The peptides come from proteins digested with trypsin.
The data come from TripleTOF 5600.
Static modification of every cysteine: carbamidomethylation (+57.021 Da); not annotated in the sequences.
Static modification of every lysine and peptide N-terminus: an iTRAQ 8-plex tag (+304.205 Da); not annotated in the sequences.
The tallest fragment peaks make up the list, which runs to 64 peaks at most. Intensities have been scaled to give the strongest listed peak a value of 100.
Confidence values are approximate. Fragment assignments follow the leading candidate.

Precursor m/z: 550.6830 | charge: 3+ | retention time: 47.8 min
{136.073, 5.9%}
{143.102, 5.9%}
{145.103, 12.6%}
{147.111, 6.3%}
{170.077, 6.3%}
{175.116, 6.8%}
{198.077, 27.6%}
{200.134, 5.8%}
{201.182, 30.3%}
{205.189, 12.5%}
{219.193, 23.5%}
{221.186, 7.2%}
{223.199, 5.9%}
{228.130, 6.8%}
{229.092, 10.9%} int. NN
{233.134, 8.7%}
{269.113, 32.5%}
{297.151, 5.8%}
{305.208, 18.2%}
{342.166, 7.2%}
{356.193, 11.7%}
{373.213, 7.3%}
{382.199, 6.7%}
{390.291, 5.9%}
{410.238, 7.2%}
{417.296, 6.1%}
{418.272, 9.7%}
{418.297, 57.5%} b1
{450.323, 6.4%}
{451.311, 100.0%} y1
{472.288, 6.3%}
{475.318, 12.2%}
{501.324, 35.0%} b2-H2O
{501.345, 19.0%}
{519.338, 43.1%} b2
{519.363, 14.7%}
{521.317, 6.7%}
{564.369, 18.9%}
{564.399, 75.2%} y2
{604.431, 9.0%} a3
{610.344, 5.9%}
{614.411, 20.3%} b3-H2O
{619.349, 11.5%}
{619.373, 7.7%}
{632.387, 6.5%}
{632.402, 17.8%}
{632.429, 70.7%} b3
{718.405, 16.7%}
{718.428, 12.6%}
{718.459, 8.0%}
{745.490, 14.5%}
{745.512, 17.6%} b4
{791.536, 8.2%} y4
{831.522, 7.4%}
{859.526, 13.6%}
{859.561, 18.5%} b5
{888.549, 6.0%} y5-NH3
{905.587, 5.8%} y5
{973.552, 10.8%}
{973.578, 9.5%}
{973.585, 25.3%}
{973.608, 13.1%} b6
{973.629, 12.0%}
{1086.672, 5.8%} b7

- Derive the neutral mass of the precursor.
  1649.027 Da, obtained as 3 × (m/z − 1.00728).

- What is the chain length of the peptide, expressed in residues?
  Residues: 9.

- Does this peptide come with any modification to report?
  No reportable modification.

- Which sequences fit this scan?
  LTIINNLLK
Confidence: near certain, 99%